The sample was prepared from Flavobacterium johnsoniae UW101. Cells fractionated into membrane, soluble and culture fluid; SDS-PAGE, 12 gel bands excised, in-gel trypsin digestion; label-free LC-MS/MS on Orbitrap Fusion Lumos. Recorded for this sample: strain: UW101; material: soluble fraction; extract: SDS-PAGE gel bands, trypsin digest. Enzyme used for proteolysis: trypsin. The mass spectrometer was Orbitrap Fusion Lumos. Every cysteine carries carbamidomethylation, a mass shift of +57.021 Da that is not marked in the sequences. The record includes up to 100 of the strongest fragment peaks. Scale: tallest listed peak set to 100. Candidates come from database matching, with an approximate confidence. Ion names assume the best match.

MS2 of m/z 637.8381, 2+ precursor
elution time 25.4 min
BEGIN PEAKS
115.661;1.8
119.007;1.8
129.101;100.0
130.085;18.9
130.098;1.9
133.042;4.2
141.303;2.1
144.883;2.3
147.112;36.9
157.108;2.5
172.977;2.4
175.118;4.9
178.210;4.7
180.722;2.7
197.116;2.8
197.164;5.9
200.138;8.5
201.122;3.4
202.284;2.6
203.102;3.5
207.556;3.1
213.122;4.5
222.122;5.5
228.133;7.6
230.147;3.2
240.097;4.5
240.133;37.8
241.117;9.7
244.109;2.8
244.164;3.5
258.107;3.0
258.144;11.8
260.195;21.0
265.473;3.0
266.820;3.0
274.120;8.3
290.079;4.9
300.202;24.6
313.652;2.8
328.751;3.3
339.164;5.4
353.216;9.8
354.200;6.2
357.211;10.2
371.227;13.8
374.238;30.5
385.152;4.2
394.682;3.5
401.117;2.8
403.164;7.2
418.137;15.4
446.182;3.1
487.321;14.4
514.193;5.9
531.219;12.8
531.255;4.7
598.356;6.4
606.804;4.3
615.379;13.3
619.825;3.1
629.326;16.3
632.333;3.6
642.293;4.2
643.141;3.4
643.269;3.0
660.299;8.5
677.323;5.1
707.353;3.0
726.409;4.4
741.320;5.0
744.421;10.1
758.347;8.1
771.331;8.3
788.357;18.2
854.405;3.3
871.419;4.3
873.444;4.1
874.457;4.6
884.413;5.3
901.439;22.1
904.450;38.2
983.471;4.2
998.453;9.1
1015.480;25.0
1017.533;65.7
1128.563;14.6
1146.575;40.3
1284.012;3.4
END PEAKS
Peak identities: y1-H2O = 129.101, y8 = 1017.533, y9 = 1146.575, y7 = 904.450, b2-H2O = 240.133, y1 = 147.112, y3 = 374.238, b8 = 1015.480, b7 = 901.439, y2 = 260.195, y1-NH3 = 130.085, b6 = 788.357, precursor-NH3²⁺ = 629.326, int. CEQ = 418.137, b9 = 1128.563, y4 = 487.321, b3 = 371.227, y5 = 615.379, int. LCEQ = 531.219, b2 = 258.144, y3-NH3 = 357.211, y6 = 744.421, b3-H2O = 353.216, b2-NH3 = 241.117, b8-NH3 = 998.453, b5 = 660.299, int. LN-CO = 200.138, b6-NH3 = 771.331, int. LC = 274.120, int. LN = 228.133, int. ELC = 403.164, y5-NH3 = 598.356, b3-NH3 = 354.200, b7-NH3 = 884.413, int. CE = 290.079, b4 = 531.255, int. EQ-H2O = 240.097, y6-H2O = 726.409, int. ELC-H2O = 385.152, immonium C(cam) = 133.042, b5-H2O = 642.293, a7 = 873.444, b6²⁺ = 394.682, a2 = 230.147, b5-NH3 = 643.269, int. EQ = 258.107
Proposed sequence: KELCEQLNLK (0.99)
Formula: C54H95N15O18S | Precursor error: -6.6 ppm | Explained intensity: 81% | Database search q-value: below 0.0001 | Source protein: Nitrilase/cyanide hydratase and apolipoprotein N-acyltransferase (Fjoh_0869, A5FLL0) | Location: 140-149 | Taxon: Flavobacterium johnsoniae | Precursor neutral mass: 1273.662 Da | Residues whose order the peaks leave open: none